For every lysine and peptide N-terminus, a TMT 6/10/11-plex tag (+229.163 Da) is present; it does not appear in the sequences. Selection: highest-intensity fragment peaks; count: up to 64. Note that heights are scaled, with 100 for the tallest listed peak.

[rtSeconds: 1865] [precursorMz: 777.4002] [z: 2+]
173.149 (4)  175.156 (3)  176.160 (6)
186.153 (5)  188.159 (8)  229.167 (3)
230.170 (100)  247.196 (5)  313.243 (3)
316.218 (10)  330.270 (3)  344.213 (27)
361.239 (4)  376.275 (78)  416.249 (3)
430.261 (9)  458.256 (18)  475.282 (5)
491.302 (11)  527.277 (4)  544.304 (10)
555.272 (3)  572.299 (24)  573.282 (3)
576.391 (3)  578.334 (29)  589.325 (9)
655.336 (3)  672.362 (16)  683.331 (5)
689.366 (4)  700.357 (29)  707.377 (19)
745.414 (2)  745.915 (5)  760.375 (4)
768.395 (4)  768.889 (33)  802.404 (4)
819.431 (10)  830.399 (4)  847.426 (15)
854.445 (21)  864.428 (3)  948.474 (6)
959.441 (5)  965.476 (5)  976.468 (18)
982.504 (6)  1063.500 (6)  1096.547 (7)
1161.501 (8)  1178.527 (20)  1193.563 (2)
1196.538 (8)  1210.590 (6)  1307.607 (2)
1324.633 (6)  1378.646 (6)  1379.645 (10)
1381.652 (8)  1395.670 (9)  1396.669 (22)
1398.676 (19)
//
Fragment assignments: {"y1 +K": 376.275, "y2 +D": 491.302, "y3 +S": 578.334, "y4 +E": 707.377, "y5 +F": 854.445, "y6 +Q": 982.504, "y7 +N": 1096.547, "y8 +N": 1210.590, "b1 +N": 344.213, "b2 +N": 458.256, "b3 +N": 572.299, "b4 +Q": 700.357, "b5 +F": 847.426, "b6 +E": 976.468, "b7 +S": 1063.500, "b8 +D": 1178.527, "y4-18": 689.366, "y6-17": 965.476, "y8-17": 1193.563, "b3-17": 555.272, "b4-17": 683.331, "b5-17": 830.399, "b6-17": 959.441, "b8-17": 1161.501, "a1": 316.218, "a2": 430.261, "a3": 544.304, "a4": 672.362, "a5": 819.431, "a6": 948.474, "p-18^2": 768.395, "p-17^2": 768.889, "cleaved tag": 230.170}
Likeliest peptide: NNNQFESDK [confident, 99%]
Intensity explained: 76%; Bond coverage: 8 of 8; Organism: Drosophila melanogaster; Observed mass: 1552.786 Da; Stretches of unproven order: none

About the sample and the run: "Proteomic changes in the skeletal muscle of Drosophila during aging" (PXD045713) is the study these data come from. Species: Drosophila melanogaster. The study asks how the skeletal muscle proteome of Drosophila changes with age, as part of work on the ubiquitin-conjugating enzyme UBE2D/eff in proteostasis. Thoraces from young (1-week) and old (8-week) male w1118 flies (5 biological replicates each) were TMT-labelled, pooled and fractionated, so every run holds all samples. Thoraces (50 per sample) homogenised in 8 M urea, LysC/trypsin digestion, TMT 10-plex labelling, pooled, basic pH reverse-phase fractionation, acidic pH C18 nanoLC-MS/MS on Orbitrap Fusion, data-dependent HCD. Conditions of this sample: run type: fraction series; strain: w1118; material: thorax (skeletal muscle), male; mixed conditions: age 1 week and 8 weeks; fraction: 3. Protein digestion was performed with trypsin. MS2 spectra: HCD, acquired on Orbitrap Fusion.